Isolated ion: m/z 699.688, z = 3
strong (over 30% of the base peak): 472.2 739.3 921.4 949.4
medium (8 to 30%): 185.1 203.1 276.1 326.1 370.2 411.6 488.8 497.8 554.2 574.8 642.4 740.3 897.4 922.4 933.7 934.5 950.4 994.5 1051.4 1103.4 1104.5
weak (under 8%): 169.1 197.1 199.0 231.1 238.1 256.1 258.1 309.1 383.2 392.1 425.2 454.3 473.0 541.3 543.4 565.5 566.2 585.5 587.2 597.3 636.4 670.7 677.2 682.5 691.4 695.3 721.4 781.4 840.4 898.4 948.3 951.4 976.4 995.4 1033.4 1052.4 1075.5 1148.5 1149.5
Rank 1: TEEAR[Label:13C(6)15N(4)]PSPAPGPGTPTGTPTR[Label:13C(6)15N(4)]
Probability correct: 0.99
Modifications: a heavy SILAC label on R5 and a heavy SILAC label on R21
Formula: C75[13C]12H141N19[15N]8O32
Theoretical neutral mass: 2096.0401 Da
Share of listed intensity explained: 56%
Cleavages seen: 13 of 20
Protein match: TBC1 domain family member 10B (TBC1D10B, Q4KMP7)
Stretches of unproven order: T1-E2, E3-R5, P6-S7, P8-A9, G17-T18, P19-T20
Annotated peaks:
  185.1 y(1)
  383.2 y(3)
  541.3 y(5)
  642.4 y(6)
  739.3 y(7)
  370.2 y(7)++
  840.4 y(8)
  897.4 y(9)
  994.5 y(10)
  497.8 y(10)++
  1051.4 y(11)
  1148.5 y(12)
  574.8 y(12)++
  933.7 y(19)++
  231.1 b(2)
  597.3 b(5)
  781.4 b(7)
  949.4 b(9)
  1103.4 b(11)
  721.4 y(7)-H2O
  976.4 y(10)-H2O
  488.8 y(10)-H2O++
  1033.4 y(11)-H2O
  677.2 b(6)-NH3
  203.1 a(2)
  921.4 a(9)
  740.3 y(7) iso1
  898.4 y(9) iso1
  950.4 b(9) iso1
  995.4 y(10) iso1
  1052.4 y(11) iso1
  1104.5 b(11) iso1
  1149.5 y(12) iso1

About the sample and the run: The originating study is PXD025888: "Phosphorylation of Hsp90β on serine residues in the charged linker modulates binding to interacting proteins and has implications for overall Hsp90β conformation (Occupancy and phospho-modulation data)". The sample was obtained from Homo sapiens. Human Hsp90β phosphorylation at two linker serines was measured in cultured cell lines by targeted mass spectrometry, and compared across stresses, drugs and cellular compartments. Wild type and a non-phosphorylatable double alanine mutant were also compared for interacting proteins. Measurements were performed with Orbitrap Fusion as the instrument. The fragment scans are low resolution (about ±0.5 m/z).